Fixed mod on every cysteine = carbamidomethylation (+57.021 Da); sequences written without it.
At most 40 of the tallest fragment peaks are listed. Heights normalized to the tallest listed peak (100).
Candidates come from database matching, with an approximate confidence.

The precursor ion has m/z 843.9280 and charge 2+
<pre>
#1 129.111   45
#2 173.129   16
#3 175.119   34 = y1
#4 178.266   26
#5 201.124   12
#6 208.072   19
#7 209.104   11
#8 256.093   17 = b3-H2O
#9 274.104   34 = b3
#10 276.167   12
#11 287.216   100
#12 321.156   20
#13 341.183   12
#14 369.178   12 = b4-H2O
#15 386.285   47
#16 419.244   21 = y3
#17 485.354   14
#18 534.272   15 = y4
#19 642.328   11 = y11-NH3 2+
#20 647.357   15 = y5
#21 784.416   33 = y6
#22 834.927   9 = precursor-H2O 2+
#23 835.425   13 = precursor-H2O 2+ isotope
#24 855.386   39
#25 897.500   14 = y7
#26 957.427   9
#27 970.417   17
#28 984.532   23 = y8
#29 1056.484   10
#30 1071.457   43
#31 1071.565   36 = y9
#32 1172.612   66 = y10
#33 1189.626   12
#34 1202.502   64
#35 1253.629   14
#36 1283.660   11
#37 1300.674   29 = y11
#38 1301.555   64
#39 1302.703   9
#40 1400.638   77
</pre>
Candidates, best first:
  ADSLQTSSLHLDMLR [very strong, 99%]
PTMs: none | Formula: C70H119N21O25S | Calculated monoisotopic mass: 1685.8407 Da | Precursor mass error: +0.5 ppm | Explained intensity: 35% | Backbone bonds with an ion: 11 of 14 | Taxon: Rhizobium etli | Neutral mass: 1685.841 Da | Residues whose order the peaks leave open: A1-S3, M13-L14

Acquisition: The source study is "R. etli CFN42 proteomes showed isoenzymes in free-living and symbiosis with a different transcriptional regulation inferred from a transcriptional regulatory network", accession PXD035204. The sample material stems from Rhizobium etli CFN 42. Conditions of this sample: strain: CFN42; material: free-living cells; setting: free-living culture; time: 6 h growth; medium: minimal medium with ammonium chloride and succinate. The protein sample was treated with trypsin for digestion. Recorded with HCD fragmentation (instrument: LTQ).